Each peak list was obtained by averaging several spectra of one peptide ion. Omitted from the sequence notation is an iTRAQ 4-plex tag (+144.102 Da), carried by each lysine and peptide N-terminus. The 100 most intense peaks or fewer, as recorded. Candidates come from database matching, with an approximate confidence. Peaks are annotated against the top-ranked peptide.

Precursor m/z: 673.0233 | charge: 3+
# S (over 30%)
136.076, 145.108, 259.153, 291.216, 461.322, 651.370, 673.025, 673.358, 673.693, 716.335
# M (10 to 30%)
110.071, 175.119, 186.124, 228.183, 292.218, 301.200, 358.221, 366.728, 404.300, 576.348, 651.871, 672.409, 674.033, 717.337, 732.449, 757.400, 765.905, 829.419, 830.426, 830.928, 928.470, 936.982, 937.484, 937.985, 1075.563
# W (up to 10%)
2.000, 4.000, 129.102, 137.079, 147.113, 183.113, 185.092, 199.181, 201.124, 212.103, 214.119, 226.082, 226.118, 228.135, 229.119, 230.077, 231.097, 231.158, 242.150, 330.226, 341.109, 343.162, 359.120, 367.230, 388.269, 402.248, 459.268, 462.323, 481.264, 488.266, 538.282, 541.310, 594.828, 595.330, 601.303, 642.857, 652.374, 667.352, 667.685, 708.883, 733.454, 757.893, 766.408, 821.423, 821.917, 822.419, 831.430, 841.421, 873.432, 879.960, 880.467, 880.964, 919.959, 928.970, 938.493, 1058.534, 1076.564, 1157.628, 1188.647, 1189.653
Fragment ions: 291.216 -> y_1 +K; 404.300 -> y_2 +L; 461.322 -> y_3 +G; 576.348 -> y_4 +D; 732.449 -> y_5 +R; 366.728 -> y_5(2+); 481.264 -> y_7(2+) +ND; 1075.563 -> y_8 +N; 538.282 -> y_8(2+); 1188.647 -> y_9 +L; 594.828 -> y_9(2+); 651.370 -> y_10(2+) +L; 708.883 -> y_11(2+) +D; 765.905 -> y_12(2+) +N; 830.426 -> y_13(2+) +E; 879.960 -> y_14(2+) +V; 259.153 -> b_1 +N; 358.221 -> b_2 +V; 601.303 -> b_4 +EN; 716.335 -> b_5 +D; 829.419 -> b_6 +L; 1058.534 -> y_8-17; 642.857 -> y_10-17(2+); 821.423 -> y_13-18(2+); 330.226 -> a_2; 459.268 -> a_3; 667.352 -> prec-17(3+); 673.025 -> prec(3+); 201.124 -> internal VE-28; 228.135 -> internal LN; 229.119 -> internal VE; 230.077 -> internal ND; 341.109 -> internal END-18; 343.162 -> internal VEN; 359.120 -> internal END; 145.108 -> cleaved tag; 292.218 -> y_1 isotope; 367.230 -> y_5(2+) isotope; 462.323 -> y_3 isotope; 595.330 -> y_9(2+) isotope; 651.871 -> y_10(2+) isotope; 652.374 -> y_10(2+) 2nd isotope; 667.685 -> prec-17(3+) isotope; 673.358 -> prec(3+) isotope; 673.693 -> prec(3+) 2nd isotope; 674.033 -> prec(3+) 3rd isotope; 717.337 -> b_5 isotope; 733.454 -> y_5 isotope; 766.408 -> y_12(2+) isotope; 821.917 -> y_13-18(2+) isotope; 822.419 -> y_13-18(2+) 2nd isotope; 830.928 -> y_13(2+) isotope; 831.430 -> y_13(2+) 2nd isotope; 880.467 -> y_14(2+) isotope; 880.964 -> y_14(2+) 2nd isotope; 1076.564 -> y_8 isotope; 1189.653 -> y_9 isotope
Best candidate: NVENDLLNNDRDGLK
Conf.: firm, 99%
Alternatives: n/a
Modifications: only the fixed ones | Calculated mass: 2016.0480 Da | Share of listed intensity explained: 71% | Bond coverage: 13 of 14 | Residues the ladder does not order: N9-D10

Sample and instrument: Organism of origin: Plasmodium falciparum. The experiment used HCD for fragmentation.